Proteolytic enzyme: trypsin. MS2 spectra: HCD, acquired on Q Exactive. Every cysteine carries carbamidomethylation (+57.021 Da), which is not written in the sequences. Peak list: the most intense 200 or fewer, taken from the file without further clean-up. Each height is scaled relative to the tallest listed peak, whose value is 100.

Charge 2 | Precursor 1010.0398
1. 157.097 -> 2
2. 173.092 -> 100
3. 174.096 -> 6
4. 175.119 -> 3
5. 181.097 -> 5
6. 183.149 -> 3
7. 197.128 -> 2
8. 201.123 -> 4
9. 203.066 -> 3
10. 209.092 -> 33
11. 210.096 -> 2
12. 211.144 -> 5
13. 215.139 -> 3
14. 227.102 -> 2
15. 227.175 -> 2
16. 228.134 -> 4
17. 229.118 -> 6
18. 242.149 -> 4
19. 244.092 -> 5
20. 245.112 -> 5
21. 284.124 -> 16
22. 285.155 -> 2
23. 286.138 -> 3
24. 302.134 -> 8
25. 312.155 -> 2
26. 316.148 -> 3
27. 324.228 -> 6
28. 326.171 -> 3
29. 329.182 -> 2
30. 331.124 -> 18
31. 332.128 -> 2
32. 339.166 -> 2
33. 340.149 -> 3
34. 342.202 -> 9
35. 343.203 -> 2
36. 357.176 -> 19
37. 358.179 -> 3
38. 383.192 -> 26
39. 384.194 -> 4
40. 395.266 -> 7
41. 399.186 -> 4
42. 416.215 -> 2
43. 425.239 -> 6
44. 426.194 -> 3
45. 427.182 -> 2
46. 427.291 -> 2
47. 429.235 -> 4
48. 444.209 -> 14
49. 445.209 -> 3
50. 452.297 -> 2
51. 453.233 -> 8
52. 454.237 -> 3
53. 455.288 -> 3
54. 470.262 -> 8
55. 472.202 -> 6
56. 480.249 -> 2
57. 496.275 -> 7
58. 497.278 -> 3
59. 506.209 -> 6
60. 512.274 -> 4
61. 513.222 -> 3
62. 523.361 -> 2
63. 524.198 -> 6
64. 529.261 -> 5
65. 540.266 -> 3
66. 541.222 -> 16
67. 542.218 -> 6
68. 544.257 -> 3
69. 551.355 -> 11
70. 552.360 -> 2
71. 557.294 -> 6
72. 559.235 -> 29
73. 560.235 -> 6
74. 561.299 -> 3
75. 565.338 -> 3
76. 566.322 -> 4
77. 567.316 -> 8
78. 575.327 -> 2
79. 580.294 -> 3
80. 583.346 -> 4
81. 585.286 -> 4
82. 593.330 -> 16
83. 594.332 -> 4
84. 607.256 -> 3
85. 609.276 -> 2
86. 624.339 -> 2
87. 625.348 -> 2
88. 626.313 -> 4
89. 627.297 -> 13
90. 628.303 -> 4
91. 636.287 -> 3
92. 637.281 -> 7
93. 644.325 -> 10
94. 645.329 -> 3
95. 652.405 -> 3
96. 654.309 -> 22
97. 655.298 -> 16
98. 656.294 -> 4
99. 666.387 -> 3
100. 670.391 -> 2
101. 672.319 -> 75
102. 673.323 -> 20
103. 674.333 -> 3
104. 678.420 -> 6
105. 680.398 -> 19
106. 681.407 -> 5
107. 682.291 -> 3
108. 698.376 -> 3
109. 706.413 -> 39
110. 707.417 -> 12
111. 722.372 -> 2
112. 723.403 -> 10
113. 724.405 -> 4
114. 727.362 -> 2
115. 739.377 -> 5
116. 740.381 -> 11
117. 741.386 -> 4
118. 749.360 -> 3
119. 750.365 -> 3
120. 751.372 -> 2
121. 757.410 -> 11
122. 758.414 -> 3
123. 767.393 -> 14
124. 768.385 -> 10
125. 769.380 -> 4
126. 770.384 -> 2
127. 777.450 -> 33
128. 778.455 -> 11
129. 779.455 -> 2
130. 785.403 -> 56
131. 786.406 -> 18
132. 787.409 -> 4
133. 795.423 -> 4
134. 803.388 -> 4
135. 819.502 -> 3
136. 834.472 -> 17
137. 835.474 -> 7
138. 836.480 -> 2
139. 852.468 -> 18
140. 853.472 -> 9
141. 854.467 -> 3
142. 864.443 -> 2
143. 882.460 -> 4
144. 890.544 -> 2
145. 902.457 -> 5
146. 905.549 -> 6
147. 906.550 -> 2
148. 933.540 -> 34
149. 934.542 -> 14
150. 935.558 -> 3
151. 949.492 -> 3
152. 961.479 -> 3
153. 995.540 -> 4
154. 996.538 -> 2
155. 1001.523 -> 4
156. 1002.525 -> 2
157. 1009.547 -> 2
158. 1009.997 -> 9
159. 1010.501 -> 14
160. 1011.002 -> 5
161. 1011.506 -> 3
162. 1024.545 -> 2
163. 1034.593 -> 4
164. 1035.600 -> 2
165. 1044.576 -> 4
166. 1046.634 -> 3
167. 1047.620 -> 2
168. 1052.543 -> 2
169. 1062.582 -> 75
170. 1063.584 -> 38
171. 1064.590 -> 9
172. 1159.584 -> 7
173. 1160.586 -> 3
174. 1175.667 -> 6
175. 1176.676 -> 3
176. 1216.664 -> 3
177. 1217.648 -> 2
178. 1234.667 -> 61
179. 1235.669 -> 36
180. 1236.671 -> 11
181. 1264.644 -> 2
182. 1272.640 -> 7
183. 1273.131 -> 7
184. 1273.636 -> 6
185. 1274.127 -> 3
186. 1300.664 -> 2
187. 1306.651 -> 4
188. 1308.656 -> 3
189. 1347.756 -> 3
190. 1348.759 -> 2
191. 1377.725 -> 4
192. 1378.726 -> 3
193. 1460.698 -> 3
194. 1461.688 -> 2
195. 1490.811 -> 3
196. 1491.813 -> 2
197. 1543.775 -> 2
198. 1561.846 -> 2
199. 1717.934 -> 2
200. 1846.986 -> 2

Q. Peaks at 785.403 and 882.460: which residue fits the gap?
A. Delta = 97.057; match: proline (P) (residue mass 97.053).

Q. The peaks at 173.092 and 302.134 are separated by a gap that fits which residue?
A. The distance between the peaks is 129.042, which fits the residue mass of glutamate (E), 129.043.

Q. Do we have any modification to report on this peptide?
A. None.

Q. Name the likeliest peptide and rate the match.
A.
  SDQLDLIPLGDPLIAGVEPG (very strong)

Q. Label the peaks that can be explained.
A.
y2 +PG 173.092
y3 +E 302.134
y6 +AGV 529.261
y13 1234.667
y14 +I 1347.756
b2 +SD 203.066
b3 +Q 331.124
b4 +L 444.209
b5 +D 559.235
b6 +L 672.319
b7 +I 785.403
b8 +P 882.460
b9 +L 995.540
b12 +GDP 1264.644
b13 +L 1377.725
b14 +I 1490.811
b15 +A 1561.846
b17 +GV 1717.934
b18 +E 1846.986
y3-H2O 284.124
y4-H2O 383.192
y7-H2O 624.339
y9-H2O 834.472
y10-H2O 949.492
y13-H2O 1216.664
b4-H2O 426.194
b4-NH3 427.182
b5-H2O 541.222
b6-H2O 654.309
b6-NH3 655.298
b7-H2O 767.393
b8-H2O 864.443
a4 416.215
a6 644.325
a7 757.410
p-NH3++ 1001.523
GV internal 157.097
IP-CO internal 183.149
LD-CO internal 201.123
EP-H2O internal 209.092
IP internal 211.144
EP internal 227.102
LI internal 227.175
AGV internal 228.134
LD internal 229.118
QL internal 242.149
DQ internal 244.092
LGD internal 286.138
LIP internal 324.228
DPL internal 326.171
LDL internal 342.202
DQL internal 357.176
PLIA internal 395.266
LDLI internal 455.288
QLDL internal 470.262
DQLD internal 472.202
PLIAGV internal 551.355
PLGDPL internal 593.330
y2 isotope 174.096
EP-H2O internal isotope 210.096
b3 isotope 332.128
LDL internal isotope 343.203
DQL internal isotope 358.179
y4-H2O isotope 384.194
b4 isotope 445.209
PLIAGV internal isotope 552.360
b5 isotope 560.235
PLGDPL internal isotope 594.332
a6 isotope 645.329
b6 isotope 673.323
a7 isotope 758.414
b7 isotope 786.406
b7 2nd isotope 787.409
y9-H2O isotope 835.474
y9-H2O 2nd isotope 836.480
b9 isotope 996.538
y13 isotope 1235.669
y13 2nd isotope 1236.671
y14 isotope 1348.759
b13 isotope 1378.726
b14 isotope 1491.813

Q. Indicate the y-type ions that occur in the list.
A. y2, y3, y6, y13 and y14.

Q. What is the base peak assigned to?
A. The ion y2 gives the peak at m/z 173.092; it corresponds to the last 2 residues (PG), charge 1+.